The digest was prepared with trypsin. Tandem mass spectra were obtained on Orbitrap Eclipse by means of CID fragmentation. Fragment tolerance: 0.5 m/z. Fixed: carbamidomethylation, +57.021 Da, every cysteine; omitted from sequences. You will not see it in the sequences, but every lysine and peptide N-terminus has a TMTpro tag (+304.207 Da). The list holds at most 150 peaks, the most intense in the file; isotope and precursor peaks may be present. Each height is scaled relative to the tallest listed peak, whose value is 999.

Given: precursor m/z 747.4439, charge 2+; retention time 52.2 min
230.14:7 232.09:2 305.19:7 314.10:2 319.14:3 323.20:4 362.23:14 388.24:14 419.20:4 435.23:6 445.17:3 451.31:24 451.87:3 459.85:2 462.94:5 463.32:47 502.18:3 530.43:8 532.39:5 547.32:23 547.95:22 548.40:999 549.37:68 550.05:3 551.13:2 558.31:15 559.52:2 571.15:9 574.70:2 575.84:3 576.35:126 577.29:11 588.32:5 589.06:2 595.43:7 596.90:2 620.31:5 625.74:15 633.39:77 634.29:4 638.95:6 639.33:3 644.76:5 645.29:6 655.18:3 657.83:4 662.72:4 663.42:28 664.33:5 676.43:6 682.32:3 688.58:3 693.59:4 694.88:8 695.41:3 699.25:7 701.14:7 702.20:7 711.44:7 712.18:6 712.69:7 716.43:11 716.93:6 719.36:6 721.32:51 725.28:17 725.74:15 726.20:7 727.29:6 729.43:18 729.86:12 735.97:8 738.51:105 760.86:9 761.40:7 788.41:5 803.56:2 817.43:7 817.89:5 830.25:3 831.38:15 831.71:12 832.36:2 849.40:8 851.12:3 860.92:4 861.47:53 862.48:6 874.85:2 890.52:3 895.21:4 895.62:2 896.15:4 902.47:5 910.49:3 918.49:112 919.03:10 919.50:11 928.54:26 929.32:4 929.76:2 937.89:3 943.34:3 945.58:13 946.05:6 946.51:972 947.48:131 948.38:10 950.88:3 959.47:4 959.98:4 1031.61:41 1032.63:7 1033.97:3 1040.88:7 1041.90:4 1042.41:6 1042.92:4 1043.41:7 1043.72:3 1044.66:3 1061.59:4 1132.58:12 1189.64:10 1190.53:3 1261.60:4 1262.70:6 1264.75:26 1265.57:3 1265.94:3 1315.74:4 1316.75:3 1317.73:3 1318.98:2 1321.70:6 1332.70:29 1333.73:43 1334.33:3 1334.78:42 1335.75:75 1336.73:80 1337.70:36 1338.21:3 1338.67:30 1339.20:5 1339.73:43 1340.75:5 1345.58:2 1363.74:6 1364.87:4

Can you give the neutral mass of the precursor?
A neutral mass of 1492.873 Da follows from (m/z − 1.00728) × 2.

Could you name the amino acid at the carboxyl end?
Lysine, written K.

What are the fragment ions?
451.31 = y1 | 463.32 = b2 | 548.40 = y2 or a3 | 576.35 = b3 | 577.29 = b3+i | 633.39 = b4 | 634.29 = b4+i | 663.42 = y3 | 664.33 = y3+i | 738.51 = p-H2O²⁺ | 861.47 = y5 | 862.48 = y5+i | 918.49 = y6 | 928.54 = b7-H2O | 946.51 = b7 | 947.48 = b7+i | 1031.61 = y7 | 1032.63 = y7+i

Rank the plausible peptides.
GTIGPTDPK (prob. 0.99)

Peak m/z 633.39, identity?
m/z 633.39 is b4: the first 4 residues (GTIG), charge 1+.

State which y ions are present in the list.
y1, y3, y5, y6 and y7.

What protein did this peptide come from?
Uncharacterized protein (KY5_7205, A0A291QL87), residues 139 to 147.

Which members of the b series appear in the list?
b2, b3, b4 and b7.